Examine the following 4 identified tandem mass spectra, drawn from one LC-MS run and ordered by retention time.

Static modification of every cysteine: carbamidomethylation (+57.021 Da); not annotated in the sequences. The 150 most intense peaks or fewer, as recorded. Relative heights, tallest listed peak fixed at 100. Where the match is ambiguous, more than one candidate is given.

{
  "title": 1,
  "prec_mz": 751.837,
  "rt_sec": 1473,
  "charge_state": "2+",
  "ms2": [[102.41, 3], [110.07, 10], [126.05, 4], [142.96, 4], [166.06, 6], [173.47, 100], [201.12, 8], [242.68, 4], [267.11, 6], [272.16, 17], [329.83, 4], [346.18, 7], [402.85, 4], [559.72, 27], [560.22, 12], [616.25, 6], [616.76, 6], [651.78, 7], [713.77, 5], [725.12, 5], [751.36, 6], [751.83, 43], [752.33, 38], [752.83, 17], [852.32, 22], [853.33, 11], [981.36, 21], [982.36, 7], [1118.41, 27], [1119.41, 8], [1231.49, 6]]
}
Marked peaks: y3 = 346.18; y8 = 852.32; y9 = 981.36; y10 = 1118.41; y10²⁺ = 559.72; y11 = 1231.49; y11²⁺ = 616.25; y12²⁺ = 651.78; b2 = 201.12; b3 = 272.16; precursor²⁺ = 751.83; int. HE = 267.11; H immonium = 110.07; y10²⁺ isotope = 560.22; y11²⁺ isotope = 616.76; precursor²⁺ isotope = 752.33; y8 isotope = 853.33; y9 isotope = 982.36; y10 isotope = 1119.41
Proposed peptide: SLAIHESGCSDNGR (0.90)
Modified residues: only the fixed ones
Molecular formula: C58H95N21O24S
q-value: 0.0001
From protein: Fibronectin (ROHU_018088, A0A498NCX8)
Observed mass: 1501.659 Da

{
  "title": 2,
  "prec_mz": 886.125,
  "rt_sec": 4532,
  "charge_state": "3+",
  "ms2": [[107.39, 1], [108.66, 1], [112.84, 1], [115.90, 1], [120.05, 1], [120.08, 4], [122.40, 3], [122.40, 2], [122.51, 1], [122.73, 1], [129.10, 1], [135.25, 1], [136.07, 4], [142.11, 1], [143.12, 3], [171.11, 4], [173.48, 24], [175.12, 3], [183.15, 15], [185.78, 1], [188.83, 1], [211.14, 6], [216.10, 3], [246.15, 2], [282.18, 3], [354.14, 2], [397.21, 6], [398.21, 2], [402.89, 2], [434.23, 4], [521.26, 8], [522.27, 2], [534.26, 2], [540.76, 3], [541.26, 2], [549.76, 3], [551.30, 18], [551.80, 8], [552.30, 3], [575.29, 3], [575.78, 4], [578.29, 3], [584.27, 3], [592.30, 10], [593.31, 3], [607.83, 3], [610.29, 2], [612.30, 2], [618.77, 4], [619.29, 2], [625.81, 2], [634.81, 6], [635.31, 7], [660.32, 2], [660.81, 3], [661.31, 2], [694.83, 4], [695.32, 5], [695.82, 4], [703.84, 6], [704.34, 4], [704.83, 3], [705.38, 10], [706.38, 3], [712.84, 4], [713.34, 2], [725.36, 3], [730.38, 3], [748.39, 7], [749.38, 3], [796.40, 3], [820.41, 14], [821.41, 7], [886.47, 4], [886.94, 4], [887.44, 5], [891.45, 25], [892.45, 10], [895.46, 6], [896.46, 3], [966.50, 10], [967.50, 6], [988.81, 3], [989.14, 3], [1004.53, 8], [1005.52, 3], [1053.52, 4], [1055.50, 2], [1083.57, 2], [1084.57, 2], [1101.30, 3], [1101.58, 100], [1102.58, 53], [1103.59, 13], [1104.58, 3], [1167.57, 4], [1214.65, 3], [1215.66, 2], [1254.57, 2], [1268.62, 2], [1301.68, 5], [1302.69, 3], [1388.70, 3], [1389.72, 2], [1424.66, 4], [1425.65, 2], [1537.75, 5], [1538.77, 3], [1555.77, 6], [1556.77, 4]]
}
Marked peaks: y1 = 175.12; y2 = 246.15; y4 = 434.23; y5 = 521.26; y6 = 592.30; y7 = 705.38; y8 = 820.41; y9 = 891.45; y10 = 1004.53; y11 = 1101.58; y11²⁺ = 551.30; y12 = 1214.65; y12²⁺ = 607.83; y13 = 1301.68; b2 = 171.11; b4 = 397.21; b5 = 534.26; b6 = 635.31; b7 = 748.39; b8 = 895.46; b9 = 966.50; b10 = 1053.52; b11 = 1167.57; b12 = 1268.62; b12²⁺ = 634.81; b15 = 1555.77; y11-H2O = 1083.57; b7-H2O = 730.38; b11-NH3²⁺ = 575.78; b12-H2O²⁺ = 625.81; b14-H2O = 1424.66; b14-H2O²⁺ = 712.84; b14-NH3²⁺ = 713.34; b15-H2O = 1537.75; a2 = 143.12; int. LP-CO = 183.15; int. LP = 211.14; int. NT = 216.10; int. PIA = 282.18; int. PEHTI = 578.29; int. PEHTIF = 725.36; F immonium = 120.08; y11²⁺ isotope = 551.80; y11²⁺ 2nd isotope = 552.30; y6 isotope = 593.31; y7 isotope = 706.38; y8 isotope = 821.41; y9 isotope = 892.45; b8 isotope = 896.46; b9 isotope = 967.50; y11-H2O isotope = 1084.57; y11 isotope = 1102.58; y11 2nd isotope = 1103.59; y11 3rd isotope = 1104.58; y12 isotope = 1215.66; y13 isotope = 1302.69; b14-H2O isotope = 1425.65; b15 isotope = 1556.77
Proposed peptide: VAPEHTIFASNTSSLPIADIASSTAR (0.99)
Modified residues: none
Molecular formula: C115H186N32O40
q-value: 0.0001
From protein: Cytochrome P450 2U1 (ROHU_011266, A0A498LQX9)
Observed mass: 2655.353 Da

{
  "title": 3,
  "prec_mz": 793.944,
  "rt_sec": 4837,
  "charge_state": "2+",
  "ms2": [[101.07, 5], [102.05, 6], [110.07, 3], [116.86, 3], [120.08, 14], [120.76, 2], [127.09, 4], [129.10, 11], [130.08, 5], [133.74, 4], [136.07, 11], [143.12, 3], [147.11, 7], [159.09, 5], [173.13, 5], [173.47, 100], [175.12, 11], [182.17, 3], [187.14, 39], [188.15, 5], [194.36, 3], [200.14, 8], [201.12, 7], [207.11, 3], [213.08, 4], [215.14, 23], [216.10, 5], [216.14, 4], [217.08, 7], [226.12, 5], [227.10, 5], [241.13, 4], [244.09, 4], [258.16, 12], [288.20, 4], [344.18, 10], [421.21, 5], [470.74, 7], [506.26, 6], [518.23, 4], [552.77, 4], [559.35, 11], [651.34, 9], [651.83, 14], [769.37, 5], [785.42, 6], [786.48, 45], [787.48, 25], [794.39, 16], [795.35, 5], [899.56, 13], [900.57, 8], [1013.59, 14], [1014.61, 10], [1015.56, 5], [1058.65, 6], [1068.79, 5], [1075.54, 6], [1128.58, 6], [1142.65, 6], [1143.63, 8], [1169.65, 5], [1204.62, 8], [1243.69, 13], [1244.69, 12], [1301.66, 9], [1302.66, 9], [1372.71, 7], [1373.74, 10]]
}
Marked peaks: y1 = 175.12; y2 = 288.20; y5 = 559.35; y8 = 786.48; y9 = 899.56; y10 = 1013.59; y11 = 1142.65; y12 = 1243.69; y13 = 1372.71; b2 = 215.14; b3 = 344.18; a2 = 187.14; precursor-NH3²⁺ = 785.42; E immonium = 102.05; a2 isotope = 188.15; y8 isotope = 787.48; y9 isotope = 900.57; y12 isotope = 1244.69
Proposed peptide: TLETENLGGLGTILR (0.99)
Modified residues: none
Molecular formula: C68H119N19O24
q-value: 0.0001
Observed mass: 1585.873 Da

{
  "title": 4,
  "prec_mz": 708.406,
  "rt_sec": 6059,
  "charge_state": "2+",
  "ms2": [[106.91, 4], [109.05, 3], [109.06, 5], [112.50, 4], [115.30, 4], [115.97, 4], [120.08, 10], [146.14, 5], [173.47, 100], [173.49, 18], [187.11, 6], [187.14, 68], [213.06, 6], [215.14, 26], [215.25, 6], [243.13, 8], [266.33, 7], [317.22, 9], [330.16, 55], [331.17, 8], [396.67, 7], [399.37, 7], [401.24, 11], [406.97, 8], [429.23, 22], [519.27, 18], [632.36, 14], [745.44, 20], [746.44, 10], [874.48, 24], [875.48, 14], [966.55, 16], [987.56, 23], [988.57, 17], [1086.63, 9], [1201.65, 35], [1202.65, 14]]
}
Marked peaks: y3 = 317.22; y5 = 519.27; y6 = 632.36; y7 = 745.44; y8 = 874.48; y9 = 987.56; y10 = 1086.63; y11 = 1201.65; b2 = 215.14; b3 = 330.16; b4 = 429.23; y2-NH3 = 187.11; b9-H2O = 966.55; a2 = 187.14; a4 = 401.24; int. LE = 243.13; b3 isotope = 331.17; y7 isotope = 746.44; y8 isotope = 875.48; y9 isotope = 988.57; y11 isotope = 1202.65
Proposed peptide: TLDVLELLSDIGK (0.99)
Modified residues: none
Molecular formula: C63H110N14O22
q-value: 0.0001
From protein: Zinc-binding protein A33 (H4Q32_004326, A0ABQ8MY51)
Observed mass: 1414.797 Da

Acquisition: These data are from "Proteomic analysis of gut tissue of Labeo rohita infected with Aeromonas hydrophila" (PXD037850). Biological source: Labeo rohita. Sample details: material: intestine tissue; treatment: vehicle (PBS injection); time: 48 hours post infection. Proteins were proteolysed with trypsin. Which instrument and fragmentation? Orbitrap Fusion and HCD.